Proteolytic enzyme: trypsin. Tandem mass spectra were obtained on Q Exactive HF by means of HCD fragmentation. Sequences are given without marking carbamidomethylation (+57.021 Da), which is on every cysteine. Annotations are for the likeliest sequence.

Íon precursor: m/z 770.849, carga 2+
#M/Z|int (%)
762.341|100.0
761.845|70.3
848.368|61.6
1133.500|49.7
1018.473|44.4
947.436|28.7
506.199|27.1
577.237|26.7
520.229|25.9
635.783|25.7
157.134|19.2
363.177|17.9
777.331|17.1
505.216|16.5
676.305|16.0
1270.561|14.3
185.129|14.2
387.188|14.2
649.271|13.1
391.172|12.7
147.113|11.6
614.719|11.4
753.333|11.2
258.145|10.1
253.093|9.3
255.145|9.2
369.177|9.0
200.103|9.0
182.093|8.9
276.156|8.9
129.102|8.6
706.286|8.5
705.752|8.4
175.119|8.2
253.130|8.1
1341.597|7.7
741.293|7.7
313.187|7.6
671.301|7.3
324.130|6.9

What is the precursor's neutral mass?
From (m/z − 1.00728) × 2 we get 1539.683 Da.

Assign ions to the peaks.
[(175.119, "y1"), (520.229, "y4"), (649.271, "y5"), (777.331, "y6"), (848.368, "y7"), (947.436, "y8"), (1018.473, "y9"), (1133.500, "y10"), (1270.561, "y11"), (635.783, "y11^2"), (1341.597, "y12"), (671.301, "y12^2"), (200.103, "b2"), (182.093, "b2-H2O"), (253.130, "b3-H2O"), (391.172, "b4-NH3"), (505.216, "b5-H2O"), (506.199, "b5-NH3"), (577.237, "b6-NH3"), (676.305, "b7-NH3"), (761.845, "parent-H2O^2"), (762.341, "parent-NH3^2"), (253.093, "int. HD"), (324.130, "int. AHD")]

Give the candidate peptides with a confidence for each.
QAAHDAVAQEGQCR
Estimated confidence: 0.99
Runners-up: n/a

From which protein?
Ubiquitin carboxyl-terminal hydrolase isozyme L1 (UCHL1, P09936), residues 140 to 153.

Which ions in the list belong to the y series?
y1, y4, y5, y6, y7, y8, y9, y10, y11 and y12.

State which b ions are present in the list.
b2.

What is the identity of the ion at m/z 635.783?
m/z 635.783 represents y11^2, namely the last 11 residues (HDAVAQEGQCR), charge 2+.